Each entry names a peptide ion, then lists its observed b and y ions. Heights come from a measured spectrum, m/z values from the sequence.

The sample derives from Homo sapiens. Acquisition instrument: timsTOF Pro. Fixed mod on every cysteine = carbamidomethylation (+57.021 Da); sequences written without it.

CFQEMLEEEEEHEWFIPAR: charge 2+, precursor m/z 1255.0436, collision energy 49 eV
343.21 72 y3
456.29 100 y4
565.21 22 b4
603.36 22 y5
696.25 91 b5
789.44 98 y6
809.33 85 b6
1055.54 54 y8

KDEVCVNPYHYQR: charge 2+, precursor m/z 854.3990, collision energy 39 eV
303.18 45 y2
373.17 95 b3
466.24 48 y3
472.24 100 b4
603.30 62 y4
632.27 95 b5
731.34 81 b6
766.36 27 y5
845.38 60 b7
863.42 53 y6
977.46 52 y7
1076.53 53 y8
1236.56 57 y9
1242.56 22 b10
1335.63 50 y10

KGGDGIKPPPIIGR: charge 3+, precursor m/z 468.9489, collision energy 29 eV
326.71 25 y6^2
345.22 31 y3
358.17 23 b4
375.24 20 y7^2
377.22 19 b8^2
415.19 27 b5
425.74 16 b9^2
458.31 21 y4
528.28 23 b6
555.36 100 y5
638.87 21 y13^2
652.41 79 y6
656.37 24 b7
749.47 40 y7
753.43 5 b8
877.56 13 y8

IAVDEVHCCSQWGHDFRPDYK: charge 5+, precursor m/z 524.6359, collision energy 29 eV
310.18 100 y2
413.22 84 y6^2
425.20 54 y3
522.26 81 y4
539.26 98 y8^2
567.77 75 y9^2
660.81 89 y10^2
678.36 42 y5
724.84 54 y11^2
768.35 12 y12^2
825.43 54 y6
840.36 98 b14^2
848.37 14 y13^2
928.39 26 y14^2
940.45 57 y7
996.92 26 y15^2
1077.51 46 y8
1134.53 63 y9

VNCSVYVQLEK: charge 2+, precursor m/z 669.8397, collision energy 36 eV
214.12 61 b2
276.16 74 y2
389.24 100 y3
950.44 58 b8
1063.52 12 b9
1125.56 34 y9
1192.57 27 b10
1239.60 49 y10

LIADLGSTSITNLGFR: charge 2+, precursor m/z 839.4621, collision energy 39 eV
227.18 76 b2
379.21 81 y3
413.24 100 b4
492.29 79 y4
526.32 97 b5
583.34 46 b6
606.34 36 y5
670.38 32 b7
707.38 35 y6
820.47 36 y7
907.50 98 y8
1008.55 52 y9
1095.58 95 y10
1152.60 33 y11
1380.71 68 y13
1451.75 48 y14

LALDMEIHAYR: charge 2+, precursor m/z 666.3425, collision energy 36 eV
298.21 14 b3
338.18 17 y2
409.22 77 y3
413.24 27 b4
544.28 12 b5
546.28 100 y4
659.36 50 y5
673.32 12 b6
786.41 3 b7
788.40 32 y6
919.45 28 y7
923.47 3 b8
1034.47 17 y8
1147.56 18 y9
1218.59 6 y10

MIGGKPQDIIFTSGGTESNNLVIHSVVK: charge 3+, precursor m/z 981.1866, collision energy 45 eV
245.13 100 b2
246.18 27 y2
345.25 48 y3
359.17 93 b4
414.21 64 b8^2
432.28 65 y4
470.75 42 b9^2
487.27 65 b5
527.29 52 b10^2
569.34 69 y5
584.32 73 b6
600.83 40 b11^2
605.35 24 y11^2
651.35 52 b12^2
669.87 38 y12^2
682.42 44 y6
694.87 83 b13^2
712.38 51 b7
720.40 24 y13^2
748.91 56 y14^2
751.89 50 b15^2
777.42 38 y15^2
781.49 42 y7
820.93 50 y16^2
827.41 9 b8
866.93 43 b17^2
871.46 28 y17^2
894.58 34 y8
940.49 55 b9
944.99 93 y18^2
1001.53 9 y19^2
1024.49 22 b20^2
1053.58 43 b10
1081.03 60 b21^2
1122.66 9 y10
1130.57 59 b22^2
1179.62 19 y22^2
1200.64 9 b11
1209.69 42 y11
1228.15 19 y23^2
1255.64 42 b24^2
1292.19 19 y24^2
1301.69 43 b12
1348.69 32 b26^2
1349.21 39 y26^2
1445.75 10 b14

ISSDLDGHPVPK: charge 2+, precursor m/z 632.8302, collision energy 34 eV
201.12 18 b2
244.17 100 y2
343.23 13 y3
403.18 33 b4
440.29 99 y4
516.27 21 b5
577.35 17 y5
631.29 7 b6
634.37 82 y6
688.31 24 b7
749.39 42 y7
825.37 41 b8
862.48 22 y8
922.43 12 b9
977.51 51 y9
1021.49 35 b10
1064.54 30 y10
1151.57 37 y11

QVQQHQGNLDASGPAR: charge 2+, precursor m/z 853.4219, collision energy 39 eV
343.21 12 y3
356.19 26 b3
400.23 23 y4
484.25 14 b4
487.26 43 y5
558.30 100 y6
621.31 26 b5
673.33 43 y7
749.37 34 b6
786.41 43 y8
806.39 46 b7
900.45 7 y9
920.43 7 b8
957.47 62 y10
1033.52 22 b9
1085.53 21 y11
1148.54 14 b10
1222.59 33 y12
1350.65 7 y13
1478.71 33 y14

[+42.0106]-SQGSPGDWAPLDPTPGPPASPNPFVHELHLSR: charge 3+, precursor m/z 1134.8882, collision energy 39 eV
315.13 89 b3
402.16 16 b4
512.29 68 y4
625.38 40 y5
723.39 100 y12^2
857.34 36 b8
899.47 86 y16^2
928.38 68 b9
976.51 51 y18^2
1075.56 17 y20^2
1133.07 78 y21^2
1137.62 70 y9
1138.52 32 b11
1238.14 95 y23^2
1253.54 56 b12
1273.66 59 y24^2
1366.70 40 y25^2